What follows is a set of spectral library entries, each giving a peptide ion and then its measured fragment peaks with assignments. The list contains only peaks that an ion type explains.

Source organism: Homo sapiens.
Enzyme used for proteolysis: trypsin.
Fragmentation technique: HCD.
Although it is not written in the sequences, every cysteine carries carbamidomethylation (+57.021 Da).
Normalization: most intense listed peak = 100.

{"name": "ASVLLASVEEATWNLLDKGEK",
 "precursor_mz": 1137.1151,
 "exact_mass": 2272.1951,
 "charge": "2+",
 "productMz": [129.1019,159.0761,187.1073,199.1801,213.1593,227.1749,240.1337,254.1494,258.1442,272.1599,282.1805,298.2118,300.1911,326.2427,333.1761,343.2332,353.2175,371.2279,385.2436,413.2747,443.2621,456.3167,461.2705,466.3010,484.3116,537.3382,555.3486,576.2974,624.3705,689.3812,802.4648,916.5086,1102.5912,1203.6345,1274.6713,1403.7141,1514.7452,1532.7557,1631.8251,1632.8270,1701.8428,1718.8553,1719.8583,1772.8815,1789.8917,1790.8949,1902.9763,1903.9791],
 "int": [5,6,5,6,7,13,100,6,57,7,8,10,12,5,19,23,21,66,6,8,6,13,38,28,21,10,8,27,9,22,14,18,14,16,14,12,6,22,9,11,5,21,26,5,18,23,7,10],
 "assignment": ["y1-H2O","b2","int(SV)","int(LL-CO)","int(VL)","int(LL)","b3-H2O","int(LAS-H2O)","b3","int(LAS)","int(SVL-H2O)","int(LLA)","int(SVL)","int(VLL)","y3","a4","b4-H2O","b4","int(LLAS)","int(SVLL)","y4-H2O","a5","y4","b5-H2O","b5","b6-H2O","b6","y5","b7-H2O","y6","y7","y8","y9","y10","y11","y12","y13-H2O","y13","y14","y14 isotope","y15-NH3","y15","y15 isotope","y16-NH3","y16","y16 isotope","y17","y17 isotope"]}
Est. probability: 99%

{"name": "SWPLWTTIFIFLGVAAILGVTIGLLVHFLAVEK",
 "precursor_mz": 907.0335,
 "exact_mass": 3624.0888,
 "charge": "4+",
 "productMz": [120.0816,129.1028,159.0925,171.1138,183.1503,211.1450,228.1359,233.1659,246.1248,258.1464,261.1617,274.1198,276.1566,299.1728,318.1831,371.1734,375.2266,397.2247,446.2640,466.2479,484.2581,498.2762,559.3419,652.3265,706.4195,712.4062,720.4357,769.9783,798.4855,843.4771,855.0225,942.5496,947.0889,1055.6240,1060.6450,1225.7335,1338.8137,1339.8201,1439.8794,1595.9551,1596.9717],
 "int": [99,23,22,13,25,21,15,30,82,32,20,100,15,17,15,16,14,20,24,13,15,12,22,17,29,20,16,12,56,51,15,44,14,31,15,77,13,17,27,14,15],
 "assignment": ["immonium F","y1-H2O","immonium W","int(LG)","int(PL-CO)","int(PL)","int(GVA)","int(IF-CO)","a2","y2-H2O","int(IF)","b2","y2","int(GVAA)","int(FLG)","b3","y3","int(WPL)","y4","b4-H2O","b4","int(PLWT)","y5","b5-H2O","y6","int(PLWTTI)","y13++","y14++","y15++","y7","y16++","y8","y18++","y9","y21++","y11","y12","y12 isotope","y13","y15","y15 isotope"]}
Est. probability: 99%

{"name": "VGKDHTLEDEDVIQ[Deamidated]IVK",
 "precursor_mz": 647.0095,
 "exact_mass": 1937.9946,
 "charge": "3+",
 "productMz": [110.0722,129.1026,130.0869,147.1135,157.0982,186.1244,187.1446,215.1401,243.1350,246.1815,319.6672,359.2674,360.1042,457.2288,488.3115,489.2473,498.2412,537.2806,601.3966,611.2802,620.2812,700.4653,815.4910,1059.5671],
 "int": [21,100,23,28,14,16,22,19,14,32,18,32,15,30,56,14,15,22,71,22,57,53,59,27],
 "assignment": ["immonium H","a2","y1-NH3","y1","b2","int(GK)","int(TL-CO)","int(TL)","int(LE)","y2","b6++","y3","int(DED)","int(EDVI)","y4","b9-H2O++","b9++","b5","y5","b11-H2O++","b11++","y6","y7","y9"]}
Est. probability: 99%